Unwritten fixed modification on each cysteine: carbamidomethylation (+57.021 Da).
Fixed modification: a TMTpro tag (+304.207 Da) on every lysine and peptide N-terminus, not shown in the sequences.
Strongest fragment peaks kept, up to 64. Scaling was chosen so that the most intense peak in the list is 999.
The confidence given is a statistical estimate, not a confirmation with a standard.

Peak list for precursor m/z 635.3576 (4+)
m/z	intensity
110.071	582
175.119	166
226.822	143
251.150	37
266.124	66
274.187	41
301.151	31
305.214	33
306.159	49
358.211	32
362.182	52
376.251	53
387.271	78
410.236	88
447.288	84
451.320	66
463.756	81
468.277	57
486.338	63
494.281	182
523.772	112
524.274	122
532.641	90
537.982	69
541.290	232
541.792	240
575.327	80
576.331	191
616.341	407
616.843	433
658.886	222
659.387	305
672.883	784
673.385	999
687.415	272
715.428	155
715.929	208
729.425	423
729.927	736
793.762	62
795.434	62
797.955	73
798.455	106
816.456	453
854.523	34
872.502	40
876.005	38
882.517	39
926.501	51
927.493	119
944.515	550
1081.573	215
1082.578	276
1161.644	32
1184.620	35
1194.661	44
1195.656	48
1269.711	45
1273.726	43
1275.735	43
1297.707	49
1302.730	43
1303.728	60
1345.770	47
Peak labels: y1 +R 175.119, y2 +V 274.187, y3 +I 387.271, y4 +V 486.338, y6 +SN 687.415, y7 +E 816.456, y8 +Q 944.515, y9 +H 1081.573, y9++ 541.290, y10 +I 1194.661, b1 +A 376.251, b2 +A 447.288, b3 +E 576.331, b5++ +SR 410.236, b7++ +PA 494.281, b9++ +PF 616.341, b10++ +L 672.883, b11++ +I 729.425, b12++ +H 797.955, b14++ +QE 926.501, y8-NH3 927.493, y8-H2O++ 463.756, prec++ 1269.711, int(IH) 251.150, int(HQ) 266.124, int(SNV) 301.151, int(PFL) 358.211, immonium H 110.071, tag ion 305.214, y9++ iso1 541.792, b9++ iso1 616.843, b10++ iso1 673.385, b11++ iso1 729.927, b12++ iso1 798.455, y9 iso1 1082.578, y10 iso1 1195.656
Leading candidate: AAESRPAPFLIHQESNVIVR - almost certain
Formula: C107[13C]7H185N31[15N]2O32
Calculated mass: 2537.4039 Da
Mass error: -1.0 ppm
Explained intensity: 78%
Cleavages seen: 15 of 19
Observed mass: 2537.401 Da

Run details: Protein cleavage by trypsin. Measured on Orbitrap Fusion Lumos.